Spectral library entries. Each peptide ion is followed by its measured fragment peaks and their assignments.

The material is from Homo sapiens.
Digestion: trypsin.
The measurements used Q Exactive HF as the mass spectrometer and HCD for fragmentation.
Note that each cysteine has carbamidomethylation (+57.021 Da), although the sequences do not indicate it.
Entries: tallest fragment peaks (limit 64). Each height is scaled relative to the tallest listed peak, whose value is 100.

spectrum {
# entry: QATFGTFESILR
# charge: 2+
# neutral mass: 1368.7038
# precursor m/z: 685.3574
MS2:
[120.081, 100] [F immonium] [129.102, 20] [130.086, 13] [136.076, 34]
[141.066, 12] [146.262, 9] [147.112, 19] [154.098, 23]
[155.081, 25] [157.098, 9] [162.040, 10] [172.108, 30] [a2]
[175.118, 46] [y1] [182.092, 26] [b2-18] [183.075, 13] [b2-17] [185.165, 21]
[200.103, 31] [b2] [201.086, 10] [212.102, 27] [216.098, 12]
[221.129, 18] [internal TF-28] [228.133, 9] [249.122, 12] [internal TF] [269.106, 11]
[283.139, 15] [b3-18] [284.123, 18] [b3-17] [288.203, 13] [y2] [288.228, 12]
[301.151, 17] [b3] [309.129, 15] [325.095, 84] [341.067, 30]
[381.121, 24] [383.137, 12] [385.187, 14] [399.071, 16]
[399.131, 25] [399.165, 11] [488.317, 17] [y4] [547.327, 9]
[563.329, 18] [597.433, 13] [617.360, 25] [y5] [618.354, 13]
[665.205, 13] [667.346, 11] [667.848, 12] [676.354, 20] [precursor-18(2+)]
[678.350, 9] [703.879, 14] [704.375, 15] [745.397, 16]
[749.398, 14] [764.428, 26] [y6] [865.479, 32] [y7] [875.879, 14]
[896.459, 25] [911.372, 16] [922.496, 82] [y8] [1011.475, 17]
[1069.568, 31] [y9] [1140.535, 13] [1153.609, 10] [1170.610, 62] [y10]
}
Posterior probability: 99%

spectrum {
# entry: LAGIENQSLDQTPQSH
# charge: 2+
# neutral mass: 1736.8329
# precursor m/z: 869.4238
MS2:
[143.118, 24] [internal GI-28] [156.076, 17] [y1] [157.133, 10] [a2] [158.092, 5]
[171.113, 8] [internal GI] [175.118, 33] [185.128, 19] [b2] [216.097, 7] [internal QS]
[225.098, 6] [y2-18] [226.081, 5] [226.117, 5] [internal PQ] [242.149, 49] [b3]
[243.108, 33] [y2] [311.168, 4] [313.149, 14] [internal PQS] [327.238, 32] [a4]
[328.197, 7] [343.195, 4] [345.223, 9] [355.233, 8] [b4]
[371.191, 7] [internal AGIE] [383.192, 15] [411.186, 10] [414.198, 6] [internal GIEN]
[425.213, 9] [442.241, 16] [450.206, 6] [y4-18] [459.267, 7]
[468.219, 100] [y4] [484.274, 6] [b5] [507.220, 4] [525.227, 5]
[537.231, 4] [545.255, 5] [555.324, 9] [569.266, 24] [y5]
[572.349, 68] [582.249, 23] [592.305, 16] [596.268, 5]
[598.318, 6] [b6] [679.313, 5] [y6-18] [680.301, 11] [y6-17] [687.376, 10]
[697.324, 10] [y6] [709.352, 5] [b7-17] [758.414, 12] [812.352, 27] [y7]
[827.421, 6] [851.433, 8] [852.420, 20] [887.452, 12]
[925.435, 14] [y8] [986.528, 4] [994.452, 5] [y9-18] [1012.467, 26] [y9]
[1123.502, 11] [y10-17] [1141.533, 4] [1237.551, 5] [y11-17] [1254.569, 12] [y11]
[1365.588, 6] [y12-18] [1366.597, 7] [y12-18 13C] [1383.607, 13] [y12] [1553.704, 4] [y14]
}
Posterior probability: 99%

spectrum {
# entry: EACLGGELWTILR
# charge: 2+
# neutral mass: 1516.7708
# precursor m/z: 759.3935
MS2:
[120.081, 14] [129.102, 3] [133.043, 50] [C(cam) immonium] [133.049, 3]
[133.061, 4] [136.075, 9] [147.113, 3] [155.082, 6]
[159.092, 6] [W immonium] [163.111, 4] [173.092, 6] [a2] [173.128, 3]
[175.119, 16] [y1] [183.076, 7] [b2-18] [183.149, 3] [200.102, 6]
[200.139, 3] [201.086, 5] [b2] [201.123, 6] [211.143, 3]
[227.174, 4] [internal IL] [230.114, 3] [232.075, 3] [internal AC] [242.148, 3]
[246.127, 16] [internal CL-28] [252.097, 8] [270.107, 10] [274.121, 6] [internal CL]
[288.203, 6] [y2] [295.143, 3] [314.208, 3] [315.111, 5]
[331.143, 2] [internal CLG] [333.121, 4] [a3] [337.185, 3] [343.106, 41] [b3-18]
[357.176, 3] [internal LGGE] [361.117, 29] [b3] [365.182, 4] [375.223, 2]
[383.193, 4] [385.244, 3] [401.286, 7] [y3] [422.202, 3]
[446.259, 2] [456.191, 3] [b4-18] [502.335, 15] [y4] [513.213, 5] [b5-18]
[514.287, 4] [560.734, 5] [564.819, 3] [570.231, 3] [b6-18]
[688.412, 19] [y5] [801.495, 17] [y6] [809.355, 2] [930.535, 5] [y7]
[987.560, 24] [y8] [1026.572, 3] [y9-18] [1027.567, 3] [y9-18 13C] [1044.580, 100] [y9]
[1045.718, 4] [1081.564, 3] [1157.663, 34] [y10] [1317.696, 7] [y11]
}
Posterior probability: 99%